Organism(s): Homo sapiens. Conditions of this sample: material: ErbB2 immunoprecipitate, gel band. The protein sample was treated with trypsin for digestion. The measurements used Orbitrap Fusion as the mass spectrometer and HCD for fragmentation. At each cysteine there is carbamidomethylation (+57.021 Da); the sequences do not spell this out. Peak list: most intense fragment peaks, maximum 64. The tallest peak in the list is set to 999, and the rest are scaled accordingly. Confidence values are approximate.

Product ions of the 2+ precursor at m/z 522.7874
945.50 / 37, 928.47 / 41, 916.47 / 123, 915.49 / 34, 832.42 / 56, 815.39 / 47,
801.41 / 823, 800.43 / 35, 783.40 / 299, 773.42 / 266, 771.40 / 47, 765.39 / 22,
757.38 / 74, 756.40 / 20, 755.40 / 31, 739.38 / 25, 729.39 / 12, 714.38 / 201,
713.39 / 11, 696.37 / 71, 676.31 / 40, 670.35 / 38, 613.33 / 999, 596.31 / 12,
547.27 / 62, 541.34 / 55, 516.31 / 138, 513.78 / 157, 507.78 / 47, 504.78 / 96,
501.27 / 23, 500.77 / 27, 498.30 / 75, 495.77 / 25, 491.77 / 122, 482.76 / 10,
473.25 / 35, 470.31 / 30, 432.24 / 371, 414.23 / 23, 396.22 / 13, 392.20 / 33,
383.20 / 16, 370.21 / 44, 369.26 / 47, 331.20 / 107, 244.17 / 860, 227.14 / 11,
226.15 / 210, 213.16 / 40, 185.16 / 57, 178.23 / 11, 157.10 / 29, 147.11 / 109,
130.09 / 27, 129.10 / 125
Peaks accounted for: 129.10 y1-H2O, 130.09 y1-NH3, 147.11 y1, 185.16 a2, 213.16 b2, 226.15 y2-H2O, 227.14 y2-NH3, 244.17 y2, 331.20 y3, 369.26 b3, 392.20 b7-H2O^2+, 414.23 y4-H2O, 432.24 y4, 470.31 a4, 473.25 y8^2+, 498.30 b4, 513.78 precursor-H2O^2+, 547.27 y5, 596.31 b5-NH3, 613.33 b5, 676.31 y6, 696.37 b6-H2O, 714.38 b6, 773.42 a7, 783.40 b7-H2O, 801.41 b7, 815.39 y7-NH3, 832.42 y7, 928.47 y8-NH3, 945.50 y8
Call: VLREN[Deamidated]TSPK [99%]
Modified residues: deamidation on N5
Elemental formula: C44H77N13O16
Intensity explained: 82%
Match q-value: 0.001
Taxon: Homo sapiens
Order not shown by the fragments: none